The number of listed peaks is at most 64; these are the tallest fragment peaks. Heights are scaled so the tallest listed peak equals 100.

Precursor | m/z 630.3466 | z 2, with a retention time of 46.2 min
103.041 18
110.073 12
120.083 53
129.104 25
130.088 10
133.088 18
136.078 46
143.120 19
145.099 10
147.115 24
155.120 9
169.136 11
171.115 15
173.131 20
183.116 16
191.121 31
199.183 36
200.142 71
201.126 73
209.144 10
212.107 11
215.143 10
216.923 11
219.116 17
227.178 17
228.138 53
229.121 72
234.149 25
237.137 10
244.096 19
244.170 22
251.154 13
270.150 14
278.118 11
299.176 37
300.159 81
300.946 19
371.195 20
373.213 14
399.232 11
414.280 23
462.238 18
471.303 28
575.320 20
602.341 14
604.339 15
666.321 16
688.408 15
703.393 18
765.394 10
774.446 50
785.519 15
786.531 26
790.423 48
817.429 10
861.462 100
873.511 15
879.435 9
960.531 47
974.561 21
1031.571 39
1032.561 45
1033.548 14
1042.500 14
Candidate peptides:
1) N(deam)LAVASTMGPGLK, probability 95%
Modifications: deamidation on N1
Monoisotopic mass: 1258.6591 Da
Explained intensity: 38%
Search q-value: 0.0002
Order taken from the database: N1-L2, P10-L12
Ion assignments: 129.104 y_1-H2O, 130.088 y_1-NH3, 147.115 y_1, 201.126 a_2, 212.107 int GPG, 229.121 b_2, 300.159 b_3, 399.232 b_4, 414.280 y_4, 471.303 y_5, 602.341 y_6, 703.393 y_7, 790.423 y_8, 861.462 y_9, 960.531 y_10, 1031.571 y_11

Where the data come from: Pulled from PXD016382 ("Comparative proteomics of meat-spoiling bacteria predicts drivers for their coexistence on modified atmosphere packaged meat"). Recorded for this sample: material: bacterial cells; medium: meat simulation medium; time: exponential growth phase. Enzyme: trypsin. The instrument was Q Exactive HF-X, and the fragmentation method was HCD.